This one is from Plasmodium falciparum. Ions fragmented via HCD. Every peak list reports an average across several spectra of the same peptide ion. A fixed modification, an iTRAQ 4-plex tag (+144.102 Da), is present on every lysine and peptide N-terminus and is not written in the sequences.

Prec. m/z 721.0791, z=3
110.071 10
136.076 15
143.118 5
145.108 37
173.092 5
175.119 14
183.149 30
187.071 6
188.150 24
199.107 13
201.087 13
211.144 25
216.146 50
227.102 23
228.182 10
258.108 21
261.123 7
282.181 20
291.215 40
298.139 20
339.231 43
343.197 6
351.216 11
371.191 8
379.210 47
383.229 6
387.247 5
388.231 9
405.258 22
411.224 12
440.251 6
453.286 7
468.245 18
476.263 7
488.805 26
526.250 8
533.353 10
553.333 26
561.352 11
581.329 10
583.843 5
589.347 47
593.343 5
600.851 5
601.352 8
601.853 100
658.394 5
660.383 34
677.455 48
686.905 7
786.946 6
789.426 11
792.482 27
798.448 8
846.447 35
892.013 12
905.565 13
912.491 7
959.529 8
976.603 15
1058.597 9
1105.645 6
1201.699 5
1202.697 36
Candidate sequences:
* AYPLAEGLPEAIDKNK: confident, 99%
PTMs: only the fixed ones | Molecular formula: C90[13C]9H161N22[15N]3O28 | Monoisotopic mass: 2160.2156 Da | Matched intensity: 88% | Bond coverage: 15 of 15 | Stretches of unproven order: none
Peak identities:
- imm Y, 136.076
- intact tag, 145.108
- int AE-CO, 173.092
- int PL-CO, 183.149
- int EG, 187.071
- a1, 188.150
- int PE-CO, 199.107
- int AE, 201.087
- int PL, 211.144
- b1, 216.146
- int PE, 227.102
- int AEG, 258.108
- int YP, 261.123
- int PLA, 282.181
- y1, 291.215
- int PEA, 298.139
- y3(2+), 339.231
- a2, 351.216
- int LAEG, 371.191
- b2, 379.210
- y2-H2O, 387.247
- y2-NH3, 388.231
- y2, 405.258
- int PLAE, 411.224
- y5(2+), 453.286
- int PLAEG, 468.245
- b3, 476.263
- y6(2+), 488.805
- int PEAID, 526.250
- a4, 561.352
- int PLAEGL, 581.329
- b4, 589.347
- y8-NH3(2+), 593.343
- y8(2+), 601.853
- y9(2+), 658.394
- b5, 660.383
- y3, 677.455
- y10(2+), 686.905
- y12(2+), 786.946
- b6, 789.426
- y4, 792.482
- int PEAIDK, 798.448
- b7, 846.447
- y14(2+), 892.013
- y5, 905.565
- b8, 959.529
- y6, 976.603
- y7, 1105.645
- y8, 1202.697